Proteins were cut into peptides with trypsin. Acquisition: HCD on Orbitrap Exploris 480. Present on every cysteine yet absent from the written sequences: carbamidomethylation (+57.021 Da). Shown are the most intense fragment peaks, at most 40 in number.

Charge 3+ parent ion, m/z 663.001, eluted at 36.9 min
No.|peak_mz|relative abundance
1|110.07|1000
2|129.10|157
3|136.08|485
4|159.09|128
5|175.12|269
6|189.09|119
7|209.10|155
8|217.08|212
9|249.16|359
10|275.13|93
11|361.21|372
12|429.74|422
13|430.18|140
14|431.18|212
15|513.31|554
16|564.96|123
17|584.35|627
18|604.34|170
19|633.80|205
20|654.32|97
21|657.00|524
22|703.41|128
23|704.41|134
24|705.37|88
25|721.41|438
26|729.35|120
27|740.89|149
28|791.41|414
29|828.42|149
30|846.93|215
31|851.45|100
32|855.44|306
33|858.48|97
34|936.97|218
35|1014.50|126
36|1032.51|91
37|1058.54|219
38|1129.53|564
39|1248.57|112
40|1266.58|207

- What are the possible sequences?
  SEGGRIEVWDHHAPQLR, 99%

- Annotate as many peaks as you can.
  immonium H at 110.07 | immonium W at 159.09 | y1 at 175.12 | a2 at 189.09 | int HA at 209.10 | b2 at 217.08 | int HH at 275.13 | y6^2+ at 361.21 | y7^2+ at 429.74 | y4 at 513.31 | y5 at 584.35 | b11^2+ at 633.80 | p-18^3+ at 657.00 | y6 at 721.41 | b7 at 729.35 | b8 at 828.42 | b9 at 1014.50 | b10 at 1129.53 | b11-18 at 1248.57 | b11 at 1266.58

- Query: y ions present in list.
  y1, y4, y5, y6 and y7.